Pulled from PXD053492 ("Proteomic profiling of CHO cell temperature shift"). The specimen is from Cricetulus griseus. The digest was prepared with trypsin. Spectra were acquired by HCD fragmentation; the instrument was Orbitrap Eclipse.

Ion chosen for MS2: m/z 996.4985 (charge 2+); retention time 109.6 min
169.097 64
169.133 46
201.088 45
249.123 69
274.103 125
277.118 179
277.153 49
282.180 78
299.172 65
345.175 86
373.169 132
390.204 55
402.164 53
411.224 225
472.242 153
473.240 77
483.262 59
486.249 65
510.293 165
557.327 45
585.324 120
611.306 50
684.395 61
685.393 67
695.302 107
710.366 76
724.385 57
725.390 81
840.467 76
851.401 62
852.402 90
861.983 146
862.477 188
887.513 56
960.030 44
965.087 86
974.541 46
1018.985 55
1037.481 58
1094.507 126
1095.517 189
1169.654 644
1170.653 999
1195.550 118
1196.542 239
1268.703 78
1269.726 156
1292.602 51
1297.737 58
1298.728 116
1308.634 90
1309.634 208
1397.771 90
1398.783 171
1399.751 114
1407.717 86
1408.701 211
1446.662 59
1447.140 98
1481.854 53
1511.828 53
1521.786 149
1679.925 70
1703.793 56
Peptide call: TGDVVIVLTGWRPGSGYTN
Certainty: 0.90
Mods: none | Mass error: -14.4 ppm | Share of listed intensity explained: 23% | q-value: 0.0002 | Measured neutral mass: 1990.982 Da | Termini: one end was not made by the enzyme | Order taken from the database: T1-D3, P13-N19
Annotation: b3 274.103 | a4 345.175 | b4 373.169 | b5 472.242 | a6 557.327 | b6 585.324 | b7 684.395 | y7 695.302 | y8 851.401 | y9 1037.481 | y10 1094.507 | y11 1195.550 | a12 1269.726 | b12 1297.737 | y12 1308.634 | y13 1407.717 | b15-17 1521.786